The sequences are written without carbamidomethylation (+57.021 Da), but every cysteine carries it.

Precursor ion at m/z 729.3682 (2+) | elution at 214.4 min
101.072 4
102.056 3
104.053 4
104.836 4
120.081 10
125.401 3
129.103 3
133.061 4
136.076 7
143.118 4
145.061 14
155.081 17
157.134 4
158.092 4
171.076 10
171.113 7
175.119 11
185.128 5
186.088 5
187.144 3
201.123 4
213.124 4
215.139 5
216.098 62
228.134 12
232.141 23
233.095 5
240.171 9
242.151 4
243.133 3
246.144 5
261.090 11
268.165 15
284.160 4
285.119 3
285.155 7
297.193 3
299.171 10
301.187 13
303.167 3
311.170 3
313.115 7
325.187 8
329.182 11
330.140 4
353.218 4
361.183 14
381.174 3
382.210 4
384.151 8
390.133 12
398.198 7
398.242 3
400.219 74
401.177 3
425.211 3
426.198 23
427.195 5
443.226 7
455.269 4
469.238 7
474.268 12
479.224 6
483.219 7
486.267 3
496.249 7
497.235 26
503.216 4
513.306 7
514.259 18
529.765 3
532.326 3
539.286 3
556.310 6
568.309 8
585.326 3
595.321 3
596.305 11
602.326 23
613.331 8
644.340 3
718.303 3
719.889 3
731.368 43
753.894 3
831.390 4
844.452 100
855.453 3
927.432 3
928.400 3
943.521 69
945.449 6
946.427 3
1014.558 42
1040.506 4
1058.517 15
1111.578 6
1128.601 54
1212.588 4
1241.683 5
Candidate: MEELTGGLNLPGLGG (high, 99%)
Formula: C62H104N16O22S
Error: -0.9 ppm
Bond coverage: 10 of 14
Observed mass: 1456.722 Da
Matched peaks: 133.061 = y2 | 246.144 = y3 | 303.167 = y4 | 400.219 = y5 | 513.306 = y6 | 261.090 = b2 | 390.133 = b3 | 503.216 = b4 | 718.303 = b7 | 831.390 = b8 | 1058.517 = b10 | 1212.588 = b12 | 228.134 = y3-H2O | 285.155 = y4-H2O | 927.432 = b9-H2O | 928.400 = b9-NH3 | 1040.506 = b10-H2O | 233.095 = a2 | 102.056 = Imm-E | 104.053 = Imm-M

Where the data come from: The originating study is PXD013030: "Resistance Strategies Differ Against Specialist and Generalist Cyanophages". Digestion: trypsin. These are HCD spectra acquired on Q Exactive.